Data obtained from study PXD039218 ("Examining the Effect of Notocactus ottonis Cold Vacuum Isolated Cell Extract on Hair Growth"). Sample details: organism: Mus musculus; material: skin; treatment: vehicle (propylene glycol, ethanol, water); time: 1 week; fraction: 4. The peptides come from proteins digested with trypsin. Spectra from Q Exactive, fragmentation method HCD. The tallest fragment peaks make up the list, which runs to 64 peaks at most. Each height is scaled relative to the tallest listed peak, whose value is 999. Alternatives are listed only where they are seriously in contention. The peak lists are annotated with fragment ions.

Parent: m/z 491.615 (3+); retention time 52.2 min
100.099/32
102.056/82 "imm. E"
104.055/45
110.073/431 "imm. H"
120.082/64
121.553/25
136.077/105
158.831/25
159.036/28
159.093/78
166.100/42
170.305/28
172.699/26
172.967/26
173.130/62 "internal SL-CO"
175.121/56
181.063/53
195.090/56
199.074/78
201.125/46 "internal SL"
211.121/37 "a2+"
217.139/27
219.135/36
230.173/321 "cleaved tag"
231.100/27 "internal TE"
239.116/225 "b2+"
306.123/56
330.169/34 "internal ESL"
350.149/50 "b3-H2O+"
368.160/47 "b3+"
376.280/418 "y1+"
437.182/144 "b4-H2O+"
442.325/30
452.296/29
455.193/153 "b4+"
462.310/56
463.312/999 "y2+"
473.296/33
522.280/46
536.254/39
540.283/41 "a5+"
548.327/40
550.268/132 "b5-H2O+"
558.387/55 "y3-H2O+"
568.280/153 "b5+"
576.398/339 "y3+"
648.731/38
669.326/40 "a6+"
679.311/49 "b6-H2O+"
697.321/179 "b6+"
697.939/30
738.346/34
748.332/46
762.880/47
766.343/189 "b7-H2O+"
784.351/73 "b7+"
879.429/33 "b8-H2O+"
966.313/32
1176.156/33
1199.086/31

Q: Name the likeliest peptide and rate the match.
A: HTESLESLLSK(tmt) (confidence 0.99)